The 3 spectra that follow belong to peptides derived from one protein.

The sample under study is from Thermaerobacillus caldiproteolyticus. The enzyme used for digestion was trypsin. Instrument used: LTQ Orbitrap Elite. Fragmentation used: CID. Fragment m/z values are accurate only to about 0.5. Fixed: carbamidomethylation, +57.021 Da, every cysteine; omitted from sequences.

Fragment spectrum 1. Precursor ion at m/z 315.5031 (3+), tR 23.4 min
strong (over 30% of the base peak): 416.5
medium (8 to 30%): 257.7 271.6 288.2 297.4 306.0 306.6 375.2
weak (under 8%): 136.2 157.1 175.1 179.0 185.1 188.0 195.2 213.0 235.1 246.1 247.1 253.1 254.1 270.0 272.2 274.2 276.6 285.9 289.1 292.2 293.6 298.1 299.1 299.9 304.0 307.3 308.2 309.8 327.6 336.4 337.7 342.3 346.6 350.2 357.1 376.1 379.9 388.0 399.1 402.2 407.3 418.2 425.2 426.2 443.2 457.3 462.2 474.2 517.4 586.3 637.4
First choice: IGHYVEAR
How sure: 99%
Other candidates: none close
Interpreted peaks: y1 at 175.1; y2 at 246.1; y3 at 375.2; y3 M+1 at 376.1; y7++ at 416.5; y5 at 637.4

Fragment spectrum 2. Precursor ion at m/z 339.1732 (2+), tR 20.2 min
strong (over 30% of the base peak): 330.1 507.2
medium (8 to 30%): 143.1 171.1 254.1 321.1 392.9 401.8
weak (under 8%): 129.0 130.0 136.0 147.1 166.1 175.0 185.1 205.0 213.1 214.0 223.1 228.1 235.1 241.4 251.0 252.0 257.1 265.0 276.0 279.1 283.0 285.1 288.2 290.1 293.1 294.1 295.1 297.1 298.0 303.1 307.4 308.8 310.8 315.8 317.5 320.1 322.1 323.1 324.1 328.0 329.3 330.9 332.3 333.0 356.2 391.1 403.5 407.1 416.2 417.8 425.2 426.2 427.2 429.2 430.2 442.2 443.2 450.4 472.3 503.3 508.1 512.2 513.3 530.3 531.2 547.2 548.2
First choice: GLGGAM(ox)R
How sure: 98%
Other candidates: none close
Interpreted peaks: a2 at 143.1; b2 at 171.1; y1 at 175.0; b3 at 228.1; y5++ at 254.1; b4 at 285.1; y2 at 322.1; p-H2O++ at 330.1; b6 at 503.3; y5 at 507.2; y5 M+1 at 508.1

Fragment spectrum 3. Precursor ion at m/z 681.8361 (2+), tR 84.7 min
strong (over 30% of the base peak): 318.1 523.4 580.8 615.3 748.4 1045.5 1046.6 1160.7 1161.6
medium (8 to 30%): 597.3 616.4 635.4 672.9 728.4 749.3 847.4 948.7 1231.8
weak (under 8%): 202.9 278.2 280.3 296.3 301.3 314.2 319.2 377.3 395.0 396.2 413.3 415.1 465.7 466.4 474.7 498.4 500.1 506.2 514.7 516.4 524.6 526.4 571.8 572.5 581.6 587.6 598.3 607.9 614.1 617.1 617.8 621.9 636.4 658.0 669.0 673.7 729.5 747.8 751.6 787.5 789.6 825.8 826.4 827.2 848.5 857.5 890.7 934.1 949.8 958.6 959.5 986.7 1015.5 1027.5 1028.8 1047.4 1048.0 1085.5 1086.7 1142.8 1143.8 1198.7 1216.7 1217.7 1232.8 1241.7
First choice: MADPTVIEEVMK
How sure: 99%
Other candidates: none close
Interpreted peaks: y2 at 278.2; b3 at 318.1; y3 at 377.3; y4 at 506.2; y9++ at 523.4; y10++ at 580.8; b6-H2O at 597.3; b6-H2O M+1 at 598.3; b6 at 615.3; y5 at 635.4; y5 M+1 at 636.4; p-H2O++ at 672.9; b7 at 728.4; b7 M+1 at 729.5; y6 at 748.4; y6 M+1 at 749.3; y7 at 847.4; y7 M+1 at 848.5; b8 at 857.5; y8 at 948.7; y8 M+1 at 949.8; y9-H2O at 1027.5; y9 at 1045.5; y9 M+1 at 1046.6; b10 at 1085.5; b10 M+1 at 1086.7; y10 at 1160.7; y10 M+1 at 1161.6; b11 at 1216.7; b11 M+1 at 1217.7; y11 at 1231.8; y11 M+1 at 1232.8

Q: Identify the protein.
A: Pyridoxal 5'-phosphate synthase subunit PdxS (pdxS, A0A7V9ZA78).

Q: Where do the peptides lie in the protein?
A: MADPTVIEEVMK (61-72), IGHYVEAR (84-91), GLGGAMR (270-276).

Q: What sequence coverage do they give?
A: Residues covered: 27; residues in the protein: 294; coverage: 9%.